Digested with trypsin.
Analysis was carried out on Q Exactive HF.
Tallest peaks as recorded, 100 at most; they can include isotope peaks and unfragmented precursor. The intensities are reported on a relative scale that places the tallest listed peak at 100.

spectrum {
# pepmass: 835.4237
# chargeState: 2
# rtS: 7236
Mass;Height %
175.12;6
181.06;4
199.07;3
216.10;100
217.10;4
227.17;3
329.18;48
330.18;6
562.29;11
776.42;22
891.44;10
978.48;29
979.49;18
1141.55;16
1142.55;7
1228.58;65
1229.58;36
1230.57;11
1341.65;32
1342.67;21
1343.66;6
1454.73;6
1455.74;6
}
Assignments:
| m/z | ion |
|---|---|
| 175.12 | y1+ |
| 562.29 | y5+ |
| 776.42 | y7+ |
| 891.44 | y8+ |
| 978.48 | y9+ |
| 1141.55 | y10+ |
| 1228.58 | y11+ |
| 1341.65 | y12+ |
| 216.10 | b2+ |
| 329.18 | b3+ |
| 199.07 | b2-NH3+ |
| 227.17 | int. II |
| 217.10 | b2+ M+1 |
| 330.18 | b3+ M+1 |
| 979.49 | y9+ M+1 |
| 1142.55 | y10+ M+1 |
| 1229.58 | y11+ M+1 |
Suggested sequence: SQIISYSDTLSSNVR
Probability: 0.99
Alternative assignments: none
Monoisotopic mass: 1668.8319 Da
Intensity explained: 89%
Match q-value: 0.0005
Measured neutral mass: 1668.833 Da